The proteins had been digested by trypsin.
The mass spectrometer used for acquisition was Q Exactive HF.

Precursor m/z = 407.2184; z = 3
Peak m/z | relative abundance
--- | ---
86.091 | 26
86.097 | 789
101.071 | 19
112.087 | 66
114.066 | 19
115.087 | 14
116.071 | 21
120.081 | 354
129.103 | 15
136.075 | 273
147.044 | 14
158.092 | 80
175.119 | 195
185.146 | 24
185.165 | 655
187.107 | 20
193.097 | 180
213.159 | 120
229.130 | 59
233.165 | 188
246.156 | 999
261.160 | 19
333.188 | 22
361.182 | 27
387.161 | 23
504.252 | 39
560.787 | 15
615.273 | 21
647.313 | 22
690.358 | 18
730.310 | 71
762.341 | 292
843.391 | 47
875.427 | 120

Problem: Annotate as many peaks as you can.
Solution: y1 +R 175.119, y2 +A 246.156, y3 +D 361.182, y8++ 504.252, y9++ +L 560.787, b2 +VL 213.159, y1-NH3 158.092, y2-NH3 229.130, y6-NH3 730.310, y7-NH3 843.391, a2 185.165, LF-CO internal 233.165, LF internal 261.160, DRD internal 387.161, imm. L/I 86.097, imm. R-NH3 112.087, imm. F 120.081

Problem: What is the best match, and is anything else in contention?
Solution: VLFLDRDDAR
Probability: 99%

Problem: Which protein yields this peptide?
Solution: Enoyl-CoA hydratase (RSA3_09310, A0A147F7H3, Microbacterium testaceum), residues 451 to 460; it is shared, with other genes numbering 4.

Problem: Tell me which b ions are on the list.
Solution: b2.

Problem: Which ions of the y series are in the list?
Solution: y1, y2, y3, y8 and y9.